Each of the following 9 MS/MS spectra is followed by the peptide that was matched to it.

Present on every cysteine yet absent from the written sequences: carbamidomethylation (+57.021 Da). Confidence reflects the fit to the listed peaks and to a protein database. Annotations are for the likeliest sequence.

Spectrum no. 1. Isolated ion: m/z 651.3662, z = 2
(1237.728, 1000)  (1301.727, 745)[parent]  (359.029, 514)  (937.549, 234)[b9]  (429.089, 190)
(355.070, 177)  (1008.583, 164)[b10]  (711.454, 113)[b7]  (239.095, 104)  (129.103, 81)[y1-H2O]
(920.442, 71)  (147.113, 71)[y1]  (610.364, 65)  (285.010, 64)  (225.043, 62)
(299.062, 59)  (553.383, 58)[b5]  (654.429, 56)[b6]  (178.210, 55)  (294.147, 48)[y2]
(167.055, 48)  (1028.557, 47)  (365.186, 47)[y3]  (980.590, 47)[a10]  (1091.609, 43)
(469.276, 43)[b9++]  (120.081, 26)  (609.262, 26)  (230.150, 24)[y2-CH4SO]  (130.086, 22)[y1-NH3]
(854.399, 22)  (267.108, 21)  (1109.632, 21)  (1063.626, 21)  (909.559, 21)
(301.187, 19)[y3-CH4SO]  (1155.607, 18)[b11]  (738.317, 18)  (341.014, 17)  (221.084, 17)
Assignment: RIVALTGPEAM(+15.99)K
Chance of being right: 0.99
Lower-ranked matches: none
Protein match: Alanine--tRNA ligase (LOC113501557, A0A7E5WDQ2)

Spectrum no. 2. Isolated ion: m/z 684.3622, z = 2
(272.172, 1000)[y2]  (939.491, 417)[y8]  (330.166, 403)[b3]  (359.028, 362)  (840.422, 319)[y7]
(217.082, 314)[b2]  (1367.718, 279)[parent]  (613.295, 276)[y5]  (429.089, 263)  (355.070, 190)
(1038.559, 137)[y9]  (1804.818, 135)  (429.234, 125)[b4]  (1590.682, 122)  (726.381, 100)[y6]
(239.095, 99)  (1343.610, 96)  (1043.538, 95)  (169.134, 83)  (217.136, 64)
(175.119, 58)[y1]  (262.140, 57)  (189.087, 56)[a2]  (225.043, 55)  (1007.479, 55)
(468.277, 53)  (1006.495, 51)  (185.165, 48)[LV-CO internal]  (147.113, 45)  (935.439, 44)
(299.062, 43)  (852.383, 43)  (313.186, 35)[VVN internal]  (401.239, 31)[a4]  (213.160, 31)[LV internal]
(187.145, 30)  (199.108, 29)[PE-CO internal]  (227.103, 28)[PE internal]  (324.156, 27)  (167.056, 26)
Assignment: SELVVNLPEDPR
Chance of being right: 0.99
Lower-ranked matches: none
Protein match: non-specific serine/threonine protein kinase (LOC113498229, A0A7E5W023)

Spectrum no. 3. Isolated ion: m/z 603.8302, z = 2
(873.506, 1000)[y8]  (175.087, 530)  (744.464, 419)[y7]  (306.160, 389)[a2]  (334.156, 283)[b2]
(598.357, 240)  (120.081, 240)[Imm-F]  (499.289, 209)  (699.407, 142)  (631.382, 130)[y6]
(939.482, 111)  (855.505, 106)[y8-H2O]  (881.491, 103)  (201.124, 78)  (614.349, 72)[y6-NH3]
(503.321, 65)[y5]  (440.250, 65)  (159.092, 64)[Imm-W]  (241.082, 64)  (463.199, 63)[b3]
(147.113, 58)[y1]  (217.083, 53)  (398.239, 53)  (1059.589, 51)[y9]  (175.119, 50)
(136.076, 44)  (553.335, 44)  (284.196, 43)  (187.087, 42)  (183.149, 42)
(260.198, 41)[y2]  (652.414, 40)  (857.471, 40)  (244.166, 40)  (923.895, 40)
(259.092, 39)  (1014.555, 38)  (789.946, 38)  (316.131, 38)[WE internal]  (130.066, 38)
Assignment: FWELQGSVLK
Chance of being right: 0.99
Lower-ranked matches: none

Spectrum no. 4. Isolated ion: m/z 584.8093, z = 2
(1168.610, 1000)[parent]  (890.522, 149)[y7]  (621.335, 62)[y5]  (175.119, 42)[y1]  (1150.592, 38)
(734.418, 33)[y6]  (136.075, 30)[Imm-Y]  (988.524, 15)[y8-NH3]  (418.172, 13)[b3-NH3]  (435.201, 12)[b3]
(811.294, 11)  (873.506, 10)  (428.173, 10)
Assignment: YDRLPYSVR
Chance of being right: 0.99
Lower-ranked matches: none

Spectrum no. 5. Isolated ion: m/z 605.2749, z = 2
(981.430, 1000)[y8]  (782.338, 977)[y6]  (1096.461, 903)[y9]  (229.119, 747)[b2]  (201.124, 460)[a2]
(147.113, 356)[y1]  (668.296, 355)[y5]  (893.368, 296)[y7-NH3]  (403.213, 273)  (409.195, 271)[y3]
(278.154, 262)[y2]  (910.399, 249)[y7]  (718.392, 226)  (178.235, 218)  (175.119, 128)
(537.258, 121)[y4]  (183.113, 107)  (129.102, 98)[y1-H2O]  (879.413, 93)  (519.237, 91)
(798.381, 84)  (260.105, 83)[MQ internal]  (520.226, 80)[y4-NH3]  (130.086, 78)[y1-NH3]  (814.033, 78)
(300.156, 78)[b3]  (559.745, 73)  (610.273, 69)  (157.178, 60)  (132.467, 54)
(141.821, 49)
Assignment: LDAQNMQMMK
Chance of being right: 0.99
Lower-ranked matches: none
Protein match: Mitochondrial inner membrane protein OXA1L (LOC113503518, A0A7E5WLX1)

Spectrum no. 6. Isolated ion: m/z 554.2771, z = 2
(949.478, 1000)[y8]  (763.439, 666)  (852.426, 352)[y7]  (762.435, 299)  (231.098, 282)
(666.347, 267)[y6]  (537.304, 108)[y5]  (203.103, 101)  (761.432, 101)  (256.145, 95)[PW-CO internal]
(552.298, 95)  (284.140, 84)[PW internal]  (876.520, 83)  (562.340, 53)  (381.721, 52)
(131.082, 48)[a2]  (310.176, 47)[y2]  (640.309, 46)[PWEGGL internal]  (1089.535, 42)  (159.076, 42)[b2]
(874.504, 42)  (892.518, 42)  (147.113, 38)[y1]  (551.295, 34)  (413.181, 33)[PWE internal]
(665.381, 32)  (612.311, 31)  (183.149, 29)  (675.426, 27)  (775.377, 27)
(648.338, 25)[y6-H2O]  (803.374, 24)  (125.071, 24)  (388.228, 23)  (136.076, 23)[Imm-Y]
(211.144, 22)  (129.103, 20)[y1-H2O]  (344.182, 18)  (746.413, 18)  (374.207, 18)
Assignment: GTPWEGGLYK
Chance of being right: 0.99
Lower-ranked matches: none
Protein match: SFRICE_003562 (LOC118268950, A0A2H1VQQ8)

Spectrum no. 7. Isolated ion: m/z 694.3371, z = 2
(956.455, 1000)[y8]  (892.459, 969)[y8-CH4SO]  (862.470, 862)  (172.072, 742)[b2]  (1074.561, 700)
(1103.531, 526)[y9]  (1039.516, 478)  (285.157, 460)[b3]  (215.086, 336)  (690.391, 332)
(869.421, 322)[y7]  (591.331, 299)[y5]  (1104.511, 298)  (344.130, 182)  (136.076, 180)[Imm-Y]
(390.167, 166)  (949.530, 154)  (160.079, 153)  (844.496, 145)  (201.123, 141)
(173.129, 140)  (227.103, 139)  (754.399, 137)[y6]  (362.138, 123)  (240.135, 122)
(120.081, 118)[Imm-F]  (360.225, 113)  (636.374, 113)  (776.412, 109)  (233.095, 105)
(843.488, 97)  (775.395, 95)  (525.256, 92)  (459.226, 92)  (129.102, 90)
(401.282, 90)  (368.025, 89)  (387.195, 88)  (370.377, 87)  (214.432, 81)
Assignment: GNLFSDYGIM(+15.99)VR
Chance of being right: 0.99
Lower-ranked matches: none
Protein match: DNA-directed RNA polymerase subunit beta (LOC113494851, A0A7E5VLE3)

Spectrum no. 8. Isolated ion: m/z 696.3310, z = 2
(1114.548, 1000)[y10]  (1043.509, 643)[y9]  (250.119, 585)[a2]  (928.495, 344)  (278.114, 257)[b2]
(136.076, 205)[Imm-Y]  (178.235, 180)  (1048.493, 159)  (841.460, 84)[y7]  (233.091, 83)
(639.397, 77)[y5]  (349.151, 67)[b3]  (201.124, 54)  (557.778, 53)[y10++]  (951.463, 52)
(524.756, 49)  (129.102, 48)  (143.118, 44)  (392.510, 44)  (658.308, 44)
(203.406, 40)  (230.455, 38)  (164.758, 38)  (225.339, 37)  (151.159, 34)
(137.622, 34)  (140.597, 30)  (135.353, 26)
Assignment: NYADSSDTIHLR
Chance of being right: 0.90
Lower-ranked matches: none

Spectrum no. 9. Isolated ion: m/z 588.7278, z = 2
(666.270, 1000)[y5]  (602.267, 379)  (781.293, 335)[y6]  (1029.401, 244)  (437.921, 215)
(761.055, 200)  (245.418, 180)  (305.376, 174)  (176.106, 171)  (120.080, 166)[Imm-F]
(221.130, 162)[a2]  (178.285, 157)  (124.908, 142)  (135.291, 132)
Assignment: FTM(+15.99)DPSM(+15.99)CR
Chance of being right: 0.90
Lower-ranked matches: none
Protein match: Valine--tRNA ligase (LOC113491923, A0A7E5V9I1)

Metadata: The study covers Spodoptera frugiperda and Trichoplusia ni. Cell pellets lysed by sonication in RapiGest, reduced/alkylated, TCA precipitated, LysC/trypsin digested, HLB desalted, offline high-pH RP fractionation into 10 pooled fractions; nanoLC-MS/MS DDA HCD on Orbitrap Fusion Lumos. Proteolytic enzyme: trypsin. Where isotope peaks gave a fragment's charge, it was converted to its singly charged m/z.